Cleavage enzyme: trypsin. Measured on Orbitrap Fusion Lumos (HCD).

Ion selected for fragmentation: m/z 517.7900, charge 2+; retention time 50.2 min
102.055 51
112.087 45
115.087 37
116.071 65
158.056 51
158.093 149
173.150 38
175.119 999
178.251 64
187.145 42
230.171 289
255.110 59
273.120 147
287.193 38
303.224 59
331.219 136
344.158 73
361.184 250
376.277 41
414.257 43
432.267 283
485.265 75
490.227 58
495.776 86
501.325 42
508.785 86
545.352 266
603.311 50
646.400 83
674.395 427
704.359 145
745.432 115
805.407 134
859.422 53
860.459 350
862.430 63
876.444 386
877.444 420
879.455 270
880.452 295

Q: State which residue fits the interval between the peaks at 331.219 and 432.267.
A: Gap 101.048: threonine (T), residue mass 101.048.

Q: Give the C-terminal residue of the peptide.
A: Arginine, symbol R.

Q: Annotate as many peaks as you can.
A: 102.055 = imm E | 112.087 = imm R-NH3 | 158.093 = y1-NH3 | 175.119 = y1 | 230.171 = cleaved tag | 273.120 = y2-NH3 | 303.224 = a1 | 331.219 = b1 | 344.158 = y3-NH3 | 361.184 = y3 | 414.257 = b2-H2O | 432.267 = b2 | 490.227 = y4 | 508.785 = p-H2O(2+) | 545.352 = b3 | 603.311 = y5 | 646.400 = a4 | 674.395 = b4 | 704.359 = y6 | 745.432 = b5 | 860.459 = b6

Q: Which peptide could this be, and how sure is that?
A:
1. [TMT6plex]-TTIEADR, probability 0.99